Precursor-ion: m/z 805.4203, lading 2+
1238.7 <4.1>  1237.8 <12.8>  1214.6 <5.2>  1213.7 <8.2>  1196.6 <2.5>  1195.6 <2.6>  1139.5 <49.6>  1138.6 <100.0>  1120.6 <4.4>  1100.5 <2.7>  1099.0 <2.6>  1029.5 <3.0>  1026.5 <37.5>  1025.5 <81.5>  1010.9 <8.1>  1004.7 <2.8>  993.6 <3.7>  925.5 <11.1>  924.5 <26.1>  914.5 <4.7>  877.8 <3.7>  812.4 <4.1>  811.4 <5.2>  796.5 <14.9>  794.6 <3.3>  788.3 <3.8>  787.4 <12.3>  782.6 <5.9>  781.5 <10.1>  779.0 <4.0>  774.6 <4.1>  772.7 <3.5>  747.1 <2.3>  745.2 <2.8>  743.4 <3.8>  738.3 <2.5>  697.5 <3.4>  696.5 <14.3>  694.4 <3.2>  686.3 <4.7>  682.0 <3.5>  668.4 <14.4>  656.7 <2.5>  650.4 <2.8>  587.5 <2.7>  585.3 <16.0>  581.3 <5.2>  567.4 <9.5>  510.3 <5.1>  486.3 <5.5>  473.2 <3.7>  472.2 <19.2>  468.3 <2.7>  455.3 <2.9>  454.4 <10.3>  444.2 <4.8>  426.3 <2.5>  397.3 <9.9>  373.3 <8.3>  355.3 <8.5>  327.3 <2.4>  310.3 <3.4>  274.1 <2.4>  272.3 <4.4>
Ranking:
- VGDTVITLDDALSYK (confidence 0.99)
Formula: C71H116N16O26
Theoretical neutral mass: 1608.8247 Da
Intensity explained: 84%
Cleavages seen: 11 of 14
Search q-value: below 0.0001
Marked peaks: 1138.6 = y10, 1025.5 = y9, 1139.5 = y10 M+1, 1026.5 = y9 M+1, 924.5 = y8, 472.2 = b5, 585.3 = b6, 796.5 = precursor-H2O++, 668.4 = b7-H2O, 696.5 = y6, 1237.8 = y11, 925.5 = y8 M+1, 454.4 = b5-H2O, 781.5 = b8-H2O, 397.3 = y3, 567.4 = b6-H2O, 355.3 = b4-H2O, 373.3 = b4, 1213.7 = b12, 782.6 = b8-H2O M+1, 1214.6 = b12 M+1, 581.3 = y5, 811.4 = y7, 510.3 = y4, 444.2 = a5, 686.3 = b7, 914.5 = b9, 272.3 = b3, 1120.6 = y10-H2O, 1238.7 = y11 M+1, 473.2 = b5 M+1, 310.3 = y2, 697.5 = y6 M+1, 1029.5 = b10, 455.3 = b5-H2O M+1, 1100.5 = b11, 1195.6 = b12-H2O

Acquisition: Species listed for the study: Bathymodiolus thermophilus and Bathymodiolus azoricus. Experimental condition: material: gill tissue. Enzyme used for proteolysis: trypsin. Expect fragment mass errors of up to 0.5 m/z.